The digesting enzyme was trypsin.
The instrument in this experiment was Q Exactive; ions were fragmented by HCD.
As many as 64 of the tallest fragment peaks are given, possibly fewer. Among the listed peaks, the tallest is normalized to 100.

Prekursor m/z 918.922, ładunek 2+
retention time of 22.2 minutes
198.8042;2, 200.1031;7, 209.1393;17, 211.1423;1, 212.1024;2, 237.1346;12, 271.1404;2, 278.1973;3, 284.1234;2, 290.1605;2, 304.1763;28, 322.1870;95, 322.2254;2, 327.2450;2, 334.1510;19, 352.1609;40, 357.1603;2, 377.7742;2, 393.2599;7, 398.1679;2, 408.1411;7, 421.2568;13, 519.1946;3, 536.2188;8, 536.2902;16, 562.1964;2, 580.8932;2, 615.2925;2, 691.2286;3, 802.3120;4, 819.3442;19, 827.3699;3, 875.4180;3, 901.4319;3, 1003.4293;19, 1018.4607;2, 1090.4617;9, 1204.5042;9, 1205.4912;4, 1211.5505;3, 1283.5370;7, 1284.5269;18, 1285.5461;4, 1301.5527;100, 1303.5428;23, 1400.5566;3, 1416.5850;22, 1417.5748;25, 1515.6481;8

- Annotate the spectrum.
  819.3442: y7, 1003.4293: y9, 1090.4617: y10, 1204.5042: y11, 1301.5527: y12, 1416.5850: y13, 1515.6481: y14, 322.1870: b3, 421.2568: b4, 519.1946: y4-NH3, 802.3120: y7-NH3, 1283.5370: y12-H2O, 1284.5269: y12-NH3, 304.1763: b3-H2O, 393.2599: a4, 209.1393: internal-HV-CO, 212.1024: internal-PN, 237.1346: internal-HV, 284.1234: internal-PGE, 352.1609: internal-HVD, 398.1679: internal-PGEN

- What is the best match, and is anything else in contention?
  #1 AIHVDPNSPSPGENC[+57.0215]SR	99%

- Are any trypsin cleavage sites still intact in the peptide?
  None.

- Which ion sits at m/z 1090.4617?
  What appears at m/z 1090.4617 is y10, namely the last 10 residues (SPSPGENCSR), charge 1+.

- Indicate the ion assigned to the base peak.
  m/z 1301.5527 is labelled y12, which refers to the last 12 residues (PNSPSPGENCSR), charge 1+.